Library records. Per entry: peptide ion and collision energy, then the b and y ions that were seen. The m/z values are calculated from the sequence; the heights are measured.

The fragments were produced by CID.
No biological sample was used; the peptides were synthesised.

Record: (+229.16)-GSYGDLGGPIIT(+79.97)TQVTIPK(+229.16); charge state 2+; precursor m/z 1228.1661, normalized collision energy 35
(376.28, 169) y1
(473.33, 999) y2
(537.29, 31) b3
(586.41, 138) y3
(594.31, 46) b4
(655.37, 31) y9 2+
(687.46, 246) y4
(709.34, 492) b5
(760.44, 31) y11 2+
(786.53, 123) y5
(788.95, 46) y12 2+
(817.46, 31) y13 2+
(822.42, 169) b6
(874.00, 61) y14 2+
(879.44, 154) b7
(914.59, 108) y6
(931.52, 46) y15 2+
(936.46, 184) b8
(960.03, 108) y16 2+
(1015.63, 231) y7
(1033.52, 200) b9
(1041.56, 46) y17 2+
(1085.07, 92) y18 2+
(1146.60, 338) b10
(1196.65, 584) y8
(1259.68, 200) b11
(1309.73, 61) y9
(1422.82, 61) y10
(1440.70, 15) b12
(1519.87, 61) y11
(1541.74, 31) b13
(1576.89, 31) y12
(1633.91, 46) y13
(1669.80, 31) b14
(1747.00, 108) y14
(1768.87, 46) b15
(1869.92, 31) b16
(1983.00, 108) b17

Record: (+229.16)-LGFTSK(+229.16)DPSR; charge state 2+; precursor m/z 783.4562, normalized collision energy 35
(343.25, 40) b1
(359.20, 549) y3
(400.28, 10) b2
(547.34, 40) b3
(604.36, 120) b7 2+
(612.33, 20) y9 2+
(648.39, 20) b4
(696.40, 10) b9 2+
(735.42, 30) b5
(918.52, 30) y6
(1019.57, 40) y7
(1092.68, 20) b6
(1207.71, 999) b7
(1223.66, 50) y9
(1391.79, 30) b9

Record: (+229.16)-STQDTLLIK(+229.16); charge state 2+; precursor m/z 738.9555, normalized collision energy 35
(317.20, 60) b1
(376.28, 639) y1
(418.25, 40) b2
(489.36, 300) y2
(530.33, 30) y7 2+
(546.31, 110) b3
(580.86, 20) y8 2+
(602.44, 290) y3
(661.34, 999) b4
(715.53, 180) y4
(762.38, 130) b5
(816.58, 709) y5
(875.47, 240) b6
(931.60, 180) y6
(988.55, 400) b7
(1059.66, 90) y7
(1101.64, 400) b8
(1160.71, 110) y8

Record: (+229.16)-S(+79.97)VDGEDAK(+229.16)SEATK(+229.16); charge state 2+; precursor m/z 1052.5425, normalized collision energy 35
(376.28, 140) y1
(397.17, 30) b1
(477.32, 70) y2
(496.24, 10) b2
(548.36, 100) y3
(561.35, 30) y6 2+
(596.87, 190) y7 2+
(611.26, 410) b3
(654.38, 30) y8 2+
(668.29, 40) b4
(670.83, 20) b8 2+
(677.40, 100) y4
(718.90, 20) y9 2+
(747.41, 569) y10 2+
(764.44, 120) y5
(778.87, 30) b10 2+
(797.33, 100) b5
(804.93, 60) y11 2+
(814.38, 509) b11 2+
(854.46, 140) y12 2+
(864.91, 260) b12 2+
(912.35, 460) b6
(983.39, 60) b7
(1121.69, 50) y6
(1192.73, 939) y7
(1307.76, 150) y8
(1340.65, 50) b8
(1436.80, 20) y9
(1493.82, 999) y10
(1556.72, 40) b10
(1608.85, 50) y11
(1627.76, 10) b11
(1707.92, 30) y12

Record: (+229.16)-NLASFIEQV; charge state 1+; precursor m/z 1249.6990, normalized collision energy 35
(457.30, 140) b2
(528.33, 280) b3
(615.37, 290) b4
(762.43, 589) b5
(875.52, 829) b6
(1004.56, 999) b7
(1132.62, 889) b8

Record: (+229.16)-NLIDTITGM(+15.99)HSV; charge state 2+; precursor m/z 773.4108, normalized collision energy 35
(324.14, 64) y6 2+
(342.18, 97) y3
(344.21, 32) b1
(457.30, 97) b2
(546.23, 64) y5
(570.38, 129) b3
(647.28, 161) y6
(671.36, 516) b10 2+
(685.41, 548) b4
(714.87, 999) b11 2+
(786.46, 97) b5
(861.41, 258) y8
(899.54, 258) b6
(976.44, 64) y9
(1000.59, 161) b7
(1057.61, 97) b8
(1204.64, 290) b9

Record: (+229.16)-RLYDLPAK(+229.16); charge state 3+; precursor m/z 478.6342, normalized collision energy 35
(272.69, 80) y3 2+
(331.71, 20) b3 2+
(376.28, 220) y1
(389.23, 999) b4 2+
(445.77, 230) b5 2+
(447.31, 90) y2
(494.29, 30) b6 2+
(529.81, 70) b7 2+
(544.37, 240) y3
(657.45, 300) y4
(777.45, 30) b4
(890.53, 30) b5